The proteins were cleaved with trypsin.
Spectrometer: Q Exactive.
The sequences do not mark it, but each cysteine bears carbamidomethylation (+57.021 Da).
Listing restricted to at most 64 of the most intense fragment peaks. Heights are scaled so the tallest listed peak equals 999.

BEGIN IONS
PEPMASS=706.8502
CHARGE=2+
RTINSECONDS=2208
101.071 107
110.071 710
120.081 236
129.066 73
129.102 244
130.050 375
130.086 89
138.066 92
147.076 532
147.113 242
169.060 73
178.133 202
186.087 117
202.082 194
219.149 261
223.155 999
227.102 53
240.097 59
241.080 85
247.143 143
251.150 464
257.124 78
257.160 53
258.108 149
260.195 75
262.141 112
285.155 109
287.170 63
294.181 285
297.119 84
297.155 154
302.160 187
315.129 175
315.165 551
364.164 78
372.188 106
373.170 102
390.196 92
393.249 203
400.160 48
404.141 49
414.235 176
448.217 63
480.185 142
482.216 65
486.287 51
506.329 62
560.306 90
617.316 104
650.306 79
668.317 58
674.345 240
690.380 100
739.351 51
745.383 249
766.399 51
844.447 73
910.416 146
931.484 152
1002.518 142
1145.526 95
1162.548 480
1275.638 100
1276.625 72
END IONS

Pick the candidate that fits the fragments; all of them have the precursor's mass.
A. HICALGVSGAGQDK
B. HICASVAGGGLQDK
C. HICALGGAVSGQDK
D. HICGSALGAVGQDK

Select B (HICASVAGGGLQDK). b and y ions matched to peaks: 9 for A, 17 for B, 9 for C and 10 for D.

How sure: 0.99
Assignments: 101.071 (imm(Q)) | 110.071 (imm(H)) | 129.066 (AG internal) | 129.102 (y1-H2O) | 130.086 (y1-NH3) | 147.113 (y1) | 186.087 (AGG internal) | 223.155 (a2) | 251.150 (b2) | 262.141 (y2) | 285.155 (VAGG internal) | 315.165 (SVAG internal) | 372.188 (y3-H2O) | 373.170 (y3-NH3) | 390.196 (y3) | 482.216 (b4) | 560.306 (y5) | 617.316 (y6) | 650.306 (b6-H2O) | 668.317 (b6) | 674.345 (y7) | 739.351 (b7) | 745.383 (y8) | 844.447 (y9) | 910.416 (b10) | 931.484 (y10) | 1002.518 (y11) | 1145.526 (y12-NH3) | 1162.548 (y12) | 1275.638 (y13)